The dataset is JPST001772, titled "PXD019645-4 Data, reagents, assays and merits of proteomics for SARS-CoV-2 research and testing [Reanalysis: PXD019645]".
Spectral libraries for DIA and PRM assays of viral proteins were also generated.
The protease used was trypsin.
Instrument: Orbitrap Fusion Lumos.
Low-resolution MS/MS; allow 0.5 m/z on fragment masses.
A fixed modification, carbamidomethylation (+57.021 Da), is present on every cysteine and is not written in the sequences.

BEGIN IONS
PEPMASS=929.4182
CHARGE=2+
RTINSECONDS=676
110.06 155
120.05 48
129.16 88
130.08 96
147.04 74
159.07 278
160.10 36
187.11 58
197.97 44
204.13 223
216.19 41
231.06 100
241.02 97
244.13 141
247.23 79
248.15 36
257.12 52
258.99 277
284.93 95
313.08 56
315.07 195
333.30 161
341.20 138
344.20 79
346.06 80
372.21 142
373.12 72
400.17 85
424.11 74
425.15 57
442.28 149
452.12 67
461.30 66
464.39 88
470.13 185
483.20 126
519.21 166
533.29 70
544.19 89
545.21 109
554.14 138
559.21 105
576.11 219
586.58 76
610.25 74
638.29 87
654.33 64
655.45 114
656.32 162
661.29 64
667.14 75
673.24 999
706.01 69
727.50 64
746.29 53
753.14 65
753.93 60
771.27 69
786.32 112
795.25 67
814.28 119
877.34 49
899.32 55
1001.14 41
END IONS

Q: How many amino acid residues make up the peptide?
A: It has 16 residues.

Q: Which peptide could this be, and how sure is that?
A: EEIFHDDDAIPGWEGK [confident, 99%]

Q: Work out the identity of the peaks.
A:
mz,ion
110.06,Imm-H
120.05,Imm-F
129.16,y1-H2O+
130.08,y1-NH3+
147.04,y1+
159.07,Imm-W
187.11,y2-NH3+
204.13,y2+
231.06,a2+
241.02,b2-H2O+
258.99,b2+
315.07,y3-H2O+
333.30,y3+
344.20,a3+
372.21,b3+
519.21,b4+ or y4+
544.19,y10++
559.21,y5-NH3+
576.11,y5+
638.29,b5-H2O+
656.32,b5+
673.24,y6+
753.14,b6-H2O+
771.27,b6+
786.32,y7+

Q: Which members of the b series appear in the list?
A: b2, b3, b5 and b6.